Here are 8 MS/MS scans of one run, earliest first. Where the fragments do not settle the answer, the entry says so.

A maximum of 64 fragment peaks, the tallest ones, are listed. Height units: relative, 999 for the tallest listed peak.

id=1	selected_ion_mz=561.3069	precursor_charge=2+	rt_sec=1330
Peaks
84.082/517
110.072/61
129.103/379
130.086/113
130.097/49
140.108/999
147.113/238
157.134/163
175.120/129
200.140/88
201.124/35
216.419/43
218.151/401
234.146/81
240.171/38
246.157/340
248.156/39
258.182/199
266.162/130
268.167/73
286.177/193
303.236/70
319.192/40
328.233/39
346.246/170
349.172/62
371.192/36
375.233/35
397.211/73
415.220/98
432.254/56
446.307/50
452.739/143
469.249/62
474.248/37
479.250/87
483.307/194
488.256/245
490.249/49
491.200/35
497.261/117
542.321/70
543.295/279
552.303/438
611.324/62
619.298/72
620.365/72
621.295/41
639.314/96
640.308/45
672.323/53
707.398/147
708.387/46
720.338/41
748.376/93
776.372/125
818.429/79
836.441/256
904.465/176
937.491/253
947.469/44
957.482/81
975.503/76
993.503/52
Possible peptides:
#1 K[Propionyl]TESHHKAK [favoured]
#2 [Propionyl]-KTESHHKAK [outside chance]
Neutral mass: 1120.599 Da
Peak annotations, assuming the first: imm K-NH3 (84.082), imm H (110.072), y1-H2O+ (129.103), y1-NH3+ (130.086), y1+ (147.113), a1+ (157.134), y2-H2O+ (200.140), y2-NH3+ (201.124), y2+ (218.151), a2+ (258.182), int. HK (266.162), b2-H2O+ (268.167), b2+ (286.177), y3+ (346.246), b3-H2O+ (397.211), b3+ (415.220), b7++ (452.739), y8++ (469.249), b8-H2O++ (479.250), y4+ (483.307), b8++ (488.256), int. ESHH (491.200), p-H2O++ (552.303), y5+ (620.365), b5+ (639.314), y6+ (707.398), a6+ (748.376), b6+ (776.372), y7-H2O+ (818.429), y7+ (836.441), b7+ (904.465), y8+ (937.491), b8+ (975.503)

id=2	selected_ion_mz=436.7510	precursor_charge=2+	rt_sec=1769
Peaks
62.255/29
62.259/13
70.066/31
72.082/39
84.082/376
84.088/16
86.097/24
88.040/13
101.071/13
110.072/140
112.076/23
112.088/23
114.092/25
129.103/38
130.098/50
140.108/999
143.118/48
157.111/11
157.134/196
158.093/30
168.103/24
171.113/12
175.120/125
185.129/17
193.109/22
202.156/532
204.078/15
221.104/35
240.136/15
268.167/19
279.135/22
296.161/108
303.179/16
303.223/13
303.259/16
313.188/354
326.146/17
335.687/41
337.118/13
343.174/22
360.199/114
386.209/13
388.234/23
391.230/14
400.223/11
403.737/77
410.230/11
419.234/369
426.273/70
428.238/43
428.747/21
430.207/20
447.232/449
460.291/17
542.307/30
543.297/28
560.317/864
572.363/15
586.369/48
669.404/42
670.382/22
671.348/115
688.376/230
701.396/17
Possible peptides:
#1 K[Propionyl]QLSGQR [probable]
Neutral mass: 871.487 Da
Peak annotations: imm L/I (86.097), imm Q (101.071), imm R-NH3 (112.088), a1+ (157.134), y1-NH3+ (158.093), y1+ (175.120), b2-NH3+ (296.161), y2+ (303.179), b2+ (313.188), y6-H2O++ (335.687), y3-NH3+ (343.174), y3+ (360.199), b3+ (426.273), p-NH3++ (428.238), y4-NH3+ (430.207), y4+ (447.232), y5-H2O+ (542.307), y5+ (560.317), y6-NH3+ (671.348), y6+ (688.376)

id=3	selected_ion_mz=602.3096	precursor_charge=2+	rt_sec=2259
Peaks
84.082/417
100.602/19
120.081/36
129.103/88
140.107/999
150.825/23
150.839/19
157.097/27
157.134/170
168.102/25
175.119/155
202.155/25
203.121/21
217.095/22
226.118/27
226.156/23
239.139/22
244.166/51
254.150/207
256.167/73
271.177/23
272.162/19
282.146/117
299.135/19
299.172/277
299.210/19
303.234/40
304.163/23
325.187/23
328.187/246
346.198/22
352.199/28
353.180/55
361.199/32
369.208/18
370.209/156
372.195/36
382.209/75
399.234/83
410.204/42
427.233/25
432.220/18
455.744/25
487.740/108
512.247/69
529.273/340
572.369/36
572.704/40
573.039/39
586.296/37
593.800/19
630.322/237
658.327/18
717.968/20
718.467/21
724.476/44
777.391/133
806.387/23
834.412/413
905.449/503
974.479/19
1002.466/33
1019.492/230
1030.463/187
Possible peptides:
#1 K[Propionyl]NAGFTPQER [favoured]
#2 [Propionyl]-KNAGFTPQER [outside chance]
Neutral mass: 1202.605 Da
Peak annotations, assuming the first: imm F (120.081), a1+ (157.134), y1+ (175.119), int. PQ (226.118), a2+ (271.177), b2-NH3+ (282.146), b2+ (299.172), y2+ (304.163), b3-H2O+ (352.199), b3-NH3+ (353.180), b3+ (370.209), a4+ (399.234), b4-NH3+ (410.204), b4+ (427.233), y3+ (432.220), y4-NH3+ (512.247), y4+ (529.273), p-NH3++ (593.800), y5+ (630.322), b6-NH3+ (658.327), y6+ (777.391), y7+ (834.412), y8+ (905.449), y9-NH3+ (1002.466), y9+ (1019.492)

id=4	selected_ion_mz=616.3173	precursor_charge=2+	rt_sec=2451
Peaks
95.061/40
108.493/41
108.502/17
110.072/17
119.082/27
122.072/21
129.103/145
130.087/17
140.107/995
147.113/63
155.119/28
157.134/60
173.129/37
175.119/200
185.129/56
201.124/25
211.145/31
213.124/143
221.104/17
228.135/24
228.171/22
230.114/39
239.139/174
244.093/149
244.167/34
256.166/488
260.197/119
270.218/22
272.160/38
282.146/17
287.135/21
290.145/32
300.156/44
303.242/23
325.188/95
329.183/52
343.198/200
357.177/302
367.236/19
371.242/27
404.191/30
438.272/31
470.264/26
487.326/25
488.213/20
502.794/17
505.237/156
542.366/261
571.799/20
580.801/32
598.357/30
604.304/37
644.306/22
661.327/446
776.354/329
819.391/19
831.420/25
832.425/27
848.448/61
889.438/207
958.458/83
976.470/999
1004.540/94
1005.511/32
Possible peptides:
#1 AK[Propionyl]SLDGVTNDR [probable]
Neutral mass: 1230.620 Da
Peak annotations: int. SL-CO (173.129), y1+ (175.119), int. SL (201.124), a2+ (228.171), b2-NH3+ (239.139), int. K[Propionyl]S-CO (244.167), b2+ (256.166), int. K[Propionyl]S (272.160), y2+ (290.145), b3-H2O+ (325.188), b3+ (343.198), y3+ (404.191), b4-H2O+ (438.272), y4-NH3+ (488.213), y4+ (505.237), y10-H2O++ (571.799), y10++ (580.801), y5+ (604.304), y6-NH3+ (644.306), y6+ (661.327), y7+ (776.354), y8+ (889.438), y9-H2O+ (958.458), y9+ (976.470)

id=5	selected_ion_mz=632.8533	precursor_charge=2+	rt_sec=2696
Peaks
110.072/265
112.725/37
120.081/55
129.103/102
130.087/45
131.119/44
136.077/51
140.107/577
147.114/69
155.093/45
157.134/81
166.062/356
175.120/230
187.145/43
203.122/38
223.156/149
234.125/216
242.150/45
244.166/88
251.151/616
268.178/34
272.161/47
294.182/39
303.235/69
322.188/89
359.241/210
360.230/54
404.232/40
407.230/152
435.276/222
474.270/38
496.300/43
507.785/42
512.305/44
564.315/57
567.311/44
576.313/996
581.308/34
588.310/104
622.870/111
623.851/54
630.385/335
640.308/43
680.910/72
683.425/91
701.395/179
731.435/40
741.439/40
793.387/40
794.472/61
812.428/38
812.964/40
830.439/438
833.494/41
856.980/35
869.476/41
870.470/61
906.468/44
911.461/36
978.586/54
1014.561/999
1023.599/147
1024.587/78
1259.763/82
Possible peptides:
#1 IHK[Propionyl]ELNDLAR [probable]
Neutral mass: 1263.692 Da
Peak annotations: imm H (110.072), y1+ (175.120), a2+ (223.156), b2+ (251.151), int. HK[Propionyl] (322.188), y3+ (359.241), b3+ (435.276), y4+ (474.270), y8++ (507.785), b4+ (564.315), y9-H2O++ (567.311), y9++ (576.313), y5+ (588.310), p-H2O++ (623.851), y6+ (701.395), y7-H2O+ (812.428), y7+ (830.439), b7+ (906.468), y8+ (1014.561)

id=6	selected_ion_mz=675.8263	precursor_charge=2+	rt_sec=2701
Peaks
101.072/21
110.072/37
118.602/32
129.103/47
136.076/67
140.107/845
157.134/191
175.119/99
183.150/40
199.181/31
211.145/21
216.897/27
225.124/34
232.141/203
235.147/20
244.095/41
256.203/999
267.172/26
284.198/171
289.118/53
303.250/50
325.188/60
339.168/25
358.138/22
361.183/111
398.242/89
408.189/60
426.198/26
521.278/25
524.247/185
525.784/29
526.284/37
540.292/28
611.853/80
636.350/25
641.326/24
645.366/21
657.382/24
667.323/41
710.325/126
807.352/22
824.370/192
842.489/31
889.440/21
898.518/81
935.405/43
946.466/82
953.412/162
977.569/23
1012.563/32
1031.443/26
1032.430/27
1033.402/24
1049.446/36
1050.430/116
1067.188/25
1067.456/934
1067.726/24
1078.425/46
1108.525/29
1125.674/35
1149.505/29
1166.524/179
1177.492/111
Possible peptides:
#1 K[Propionyl]VNENWYEGR [probable]
Neutral mass: 1349.638 Da
Peak annotations: imm Y (136.076), a1+ (157.134), y1+ (175.119), y2+ (232.141), int. NE (244.095), a2+ (256.203), b2-NH3+ (267.172), b2+ (284.198), int. NEN (358.138), y3+ (361.183), b3+ (398.242), y4+ (524.247), b5+ (641.326), y5+ (710.325), y6+ (824.370), y7-H2O+ (935.405), y7+ (953.412), y8-H2O+ (1049.446), y8-NH3+ (1050.430), y8+ (1067.456), y9-NH3+ (1149.505), y9+ (1166.524)

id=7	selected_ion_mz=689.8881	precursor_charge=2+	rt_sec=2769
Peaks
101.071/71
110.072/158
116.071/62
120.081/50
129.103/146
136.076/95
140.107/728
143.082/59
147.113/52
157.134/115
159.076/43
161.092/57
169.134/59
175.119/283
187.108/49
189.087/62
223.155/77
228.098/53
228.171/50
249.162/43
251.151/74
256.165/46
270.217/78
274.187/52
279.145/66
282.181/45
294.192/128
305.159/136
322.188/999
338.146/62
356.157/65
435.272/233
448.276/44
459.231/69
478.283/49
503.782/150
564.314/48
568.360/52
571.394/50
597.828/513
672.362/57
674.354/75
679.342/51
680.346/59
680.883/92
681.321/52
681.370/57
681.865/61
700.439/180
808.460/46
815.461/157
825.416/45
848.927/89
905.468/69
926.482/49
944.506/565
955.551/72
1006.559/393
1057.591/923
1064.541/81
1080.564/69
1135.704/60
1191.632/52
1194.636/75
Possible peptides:
#1 K[Propionyl]HIEDEK[Propionyl]LVR [probable]
#2 [Propionyl]-KHIEDEK[Propionyl]LVR [outside chance]
Neutral mass: 1377.762 Da
Peak annotations, assuming the first: imm H (110.072), a1+ (157.134), y1+ (175.119), int. HI-CO (223.155), int. HI (251.151), y2+ (274.187), a2+ (294.192), b2-NH3+ (305.159), b2+ (322.188), b3+ (435.272), b4+ (564.314), y4+ (571.394), y9++ (597.828), b5+ (679.342), p-H2O++ (680.883), p-NH3++ (681.370), y5+ (700.439), y6+ (815.461), y7+ (944.506), y8+ (1057.591)

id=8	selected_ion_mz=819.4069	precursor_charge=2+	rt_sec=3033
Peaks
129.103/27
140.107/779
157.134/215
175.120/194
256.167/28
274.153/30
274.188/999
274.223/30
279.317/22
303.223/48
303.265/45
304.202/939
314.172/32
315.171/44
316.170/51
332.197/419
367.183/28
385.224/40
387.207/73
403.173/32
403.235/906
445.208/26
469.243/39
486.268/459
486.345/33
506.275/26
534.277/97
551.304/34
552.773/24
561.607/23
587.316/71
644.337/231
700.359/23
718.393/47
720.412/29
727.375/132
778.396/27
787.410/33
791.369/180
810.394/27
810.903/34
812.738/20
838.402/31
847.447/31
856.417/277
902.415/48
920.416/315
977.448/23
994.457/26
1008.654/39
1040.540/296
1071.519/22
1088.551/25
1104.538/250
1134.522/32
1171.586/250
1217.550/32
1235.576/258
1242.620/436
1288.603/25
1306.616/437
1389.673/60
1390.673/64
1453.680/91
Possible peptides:
#1 K[Propionyl]FAMK[Propionyl]EM[Oxidation]GTPDVR [probable]
Neutral mass: 1636.799 Da
Peak annotations: a1+ (157.134), y1+ (175.120), y2+ (274.188), a2+ (304.202), int. K[Propionyl]E (314.172), b2-NH3+ (315.171), int. MK[Propionyl] (316.170), b2+ (332.197), b3-H2O+ (385.224), int. AMK[Propionyl] (387.207), b3+ (403.235), y4-NH3+ (469.243), y4+ (486.268), b4+ (534.277), y9++ (552.773), y5+ (587.316), y6+ (644.337), b5+ (718.393), y7-CH4SO+ (727.375), p-CH4SO++ (787.410), y7+ (791.369), p-H2O++ (810.394), p-H2O++ isotope (810.903), b6+ (847.447), y8-CH4SO+ (856.417), y8+ (920.416), b7-NH3+ (977.448), y9-CH4SO+ (1040.540), b9-CH4SO+ (1088.551), y9+ (1104.538), y10-CH4SO+ (1171.586), y10+ (1235.576), y11-CH4SO+ (1242.620), y11-H2O+ (1288.603), y11+ (1306.616), y12+ (1453.680)

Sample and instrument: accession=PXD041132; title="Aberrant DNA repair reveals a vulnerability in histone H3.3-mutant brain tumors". Organism of origin: Homo sapiens. Conditions of this sample: strain: U2OS; material: cells (histone gel bands from total extract). Cleavage enzyme: trypsin. These are HCD spectra acquired on Q Exactive HF.